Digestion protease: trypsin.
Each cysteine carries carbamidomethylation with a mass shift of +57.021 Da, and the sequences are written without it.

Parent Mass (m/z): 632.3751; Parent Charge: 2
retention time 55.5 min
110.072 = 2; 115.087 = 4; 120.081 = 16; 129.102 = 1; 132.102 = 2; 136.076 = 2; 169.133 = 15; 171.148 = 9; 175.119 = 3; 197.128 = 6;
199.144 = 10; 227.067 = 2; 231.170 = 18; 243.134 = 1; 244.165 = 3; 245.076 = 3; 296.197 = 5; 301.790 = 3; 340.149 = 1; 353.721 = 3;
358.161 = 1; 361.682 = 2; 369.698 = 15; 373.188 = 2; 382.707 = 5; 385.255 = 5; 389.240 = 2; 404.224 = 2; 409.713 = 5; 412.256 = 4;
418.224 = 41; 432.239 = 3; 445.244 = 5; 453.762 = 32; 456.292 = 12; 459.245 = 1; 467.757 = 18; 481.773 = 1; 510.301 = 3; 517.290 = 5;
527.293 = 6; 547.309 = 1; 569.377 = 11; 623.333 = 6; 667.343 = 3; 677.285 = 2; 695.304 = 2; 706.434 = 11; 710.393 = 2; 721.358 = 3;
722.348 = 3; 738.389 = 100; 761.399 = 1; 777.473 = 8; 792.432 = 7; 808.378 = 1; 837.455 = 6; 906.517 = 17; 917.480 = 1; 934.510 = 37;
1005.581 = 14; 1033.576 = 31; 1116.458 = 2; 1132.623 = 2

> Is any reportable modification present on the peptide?
No, none.

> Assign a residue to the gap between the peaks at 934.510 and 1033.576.
Spacing 99.066 -> valine (V), residue mass 99.068.

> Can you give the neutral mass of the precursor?
Evaluating 2 × (m/z − 1.00728) gives 1262.736 Da.

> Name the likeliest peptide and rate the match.
AAIRDPNPVVVL (secure, 99%)

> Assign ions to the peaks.
b7 (738.389) | b8 2+ (418.224) | b9 (934.510) | b10 (1033.576) | b9 2+ (467.757) | y2 (231.170) | a9 (906.517) | b7 2+ (369.698) | int. PV-CO (169.133) | a10 (1005.581) | int. VV (199.144) | int. VV-CO (171.148) | b5 (527.293) | int. PV (197.128) | b10 2+ (517.290) | b8-NH3 2+ (409.713) | int. PVV (296.197) | a2 (115.087) | b7-NH3 (721.358) | y1 (132.102) | a7 (710.393) | b9-NH3 2+ (459.245) | b9-NH3 (917.480)

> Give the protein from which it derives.
Pyruvate dehydrogenase E1 component subunit beta (SMACR_01215, A0A8S8ZN94), residues 208 to 219.

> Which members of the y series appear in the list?
y1 and y2.